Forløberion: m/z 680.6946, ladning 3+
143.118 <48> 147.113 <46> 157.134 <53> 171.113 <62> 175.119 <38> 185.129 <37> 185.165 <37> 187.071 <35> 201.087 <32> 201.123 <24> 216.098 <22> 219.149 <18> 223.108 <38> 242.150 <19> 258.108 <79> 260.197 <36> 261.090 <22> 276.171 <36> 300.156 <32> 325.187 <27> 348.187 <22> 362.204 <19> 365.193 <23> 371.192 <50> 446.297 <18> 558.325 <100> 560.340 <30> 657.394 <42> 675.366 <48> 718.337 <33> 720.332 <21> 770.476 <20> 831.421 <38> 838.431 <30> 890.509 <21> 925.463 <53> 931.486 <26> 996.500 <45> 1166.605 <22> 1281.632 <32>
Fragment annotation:
y1 +K 147.113
y2 +I 260.197
y4 +SV 446.297
y5 +N 560.340
y6 +D 675.366
y7 +Y 838.431
y8 +S 925.463
y9 +A 996.500
y11 +GI 1166.605
y12 +D 1281.632
b2 +IG 171.113
b3 +E 300.156
b4 +A 371.192
b9 931.486
a2 143.118
AI-28 internal 157.134
AI internal 185.129
GE internal 187.071
EA internal 201.087
GIA internal 242.150
GEA internal 258.108
FK internal 276.171
Peptide: IGEAIFKDGIASYDNSVIK
ID confidence: 0.99
Modified residues: none | Elemental formula: C92H146N22O30 | Calculated mass: 2039.0575 Da | Precursor mass error: +2.2 ppm | Matched intensity: 61% | Bond coverage: 14 of 18 | Protein: Lipoprotein (VSAL_I2040, B6EHR3) | Protein positions: 27-45 | Organism: Aliivibrio salmonicida | Neutral mass: 2039.062 Da
Probable second peptide in the scan: LNHLIGIEYSQIVPLNSK, charge 3, m/z 680.05; its peaks: y3 348.187, b3 365.193, y5 558.325, y6 657.394, y7 770.476, b8 890.509

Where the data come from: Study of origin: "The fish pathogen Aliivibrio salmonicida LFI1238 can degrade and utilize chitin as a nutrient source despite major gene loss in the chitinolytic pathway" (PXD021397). Biological source: Aliivibrio salmonicida LFI1238. Conditions of this sample: strain: LFI1238; medium: minimal medium with 1% beta-chitin as sole carbon source; time: mid-exponential phase. Digestion: trypsin. Recorded with HCD fragmentation (instrument: Q Exactive).